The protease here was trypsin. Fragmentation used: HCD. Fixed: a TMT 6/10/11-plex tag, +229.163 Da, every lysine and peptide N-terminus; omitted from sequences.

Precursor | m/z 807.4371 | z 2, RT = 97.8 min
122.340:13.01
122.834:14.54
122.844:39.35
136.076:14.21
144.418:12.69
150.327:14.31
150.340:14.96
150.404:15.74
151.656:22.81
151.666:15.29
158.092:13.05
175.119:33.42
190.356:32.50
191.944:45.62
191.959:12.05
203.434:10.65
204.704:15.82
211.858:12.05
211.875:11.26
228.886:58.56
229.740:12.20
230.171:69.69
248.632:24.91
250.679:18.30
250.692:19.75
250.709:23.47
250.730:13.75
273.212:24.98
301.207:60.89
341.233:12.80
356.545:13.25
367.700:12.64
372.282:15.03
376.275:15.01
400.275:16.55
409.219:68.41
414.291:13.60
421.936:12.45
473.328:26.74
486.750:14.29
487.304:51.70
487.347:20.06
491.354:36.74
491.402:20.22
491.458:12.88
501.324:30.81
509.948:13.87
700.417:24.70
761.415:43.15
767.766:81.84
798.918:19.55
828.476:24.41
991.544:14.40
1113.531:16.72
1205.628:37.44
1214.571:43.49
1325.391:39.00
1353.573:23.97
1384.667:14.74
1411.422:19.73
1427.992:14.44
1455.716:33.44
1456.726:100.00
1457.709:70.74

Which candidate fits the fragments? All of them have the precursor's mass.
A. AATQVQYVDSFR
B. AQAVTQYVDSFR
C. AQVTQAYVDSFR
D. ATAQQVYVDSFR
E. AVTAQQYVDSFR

Answer: E
Matches among the b and y ions: 7 for A, 7 for B, 6 for C, 6 for D and 11 for E.

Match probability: 90%
Annotated peaks: intact tag 230.171, y3 409.219, b1 301.207, y10 1214.571, b9 1205.628, y1 175.119, b3 501.324, a3 473.328, a1 273.212, b5 700.417, b6 828.476, parent-NH3++ 798.918, y9 1113.531, b2 400.275, a2 372.282, b7 991.544, imm Y 136.076, y1-NH3 158.092